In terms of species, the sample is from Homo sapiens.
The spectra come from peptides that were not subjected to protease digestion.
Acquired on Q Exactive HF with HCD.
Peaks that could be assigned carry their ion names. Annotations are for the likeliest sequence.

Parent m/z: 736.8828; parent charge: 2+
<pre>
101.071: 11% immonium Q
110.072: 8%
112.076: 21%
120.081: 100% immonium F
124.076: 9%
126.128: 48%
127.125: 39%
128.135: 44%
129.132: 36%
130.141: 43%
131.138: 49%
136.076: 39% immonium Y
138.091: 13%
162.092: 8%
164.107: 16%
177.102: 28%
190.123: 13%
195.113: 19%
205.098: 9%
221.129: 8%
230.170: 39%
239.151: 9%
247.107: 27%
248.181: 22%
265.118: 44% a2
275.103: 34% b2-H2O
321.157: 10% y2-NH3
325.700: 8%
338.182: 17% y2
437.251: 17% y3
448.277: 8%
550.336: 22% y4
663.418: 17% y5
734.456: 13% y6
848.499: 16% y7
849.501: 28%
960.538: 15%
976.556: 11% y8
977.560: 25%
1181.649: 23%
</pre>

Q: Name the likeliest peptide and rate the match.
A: EYGFQNALIVRY
Reliability: confident, 99%

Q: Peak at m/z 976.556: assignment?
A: mz=976.556; ion=y8; description=the last 8 residues (QNALIVRY), charge 1+

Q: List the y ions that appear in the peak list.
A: y2, y3, y4, y5, y6, y7 and y8.

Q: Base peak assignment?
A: The peak at m/z 120.081 belongs to immonium F, i.e. the immonium ion of phenylalanine.

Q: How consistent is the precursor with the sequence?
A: The error is +3.4 ppm relative to the theoretical m/z of 736.8803.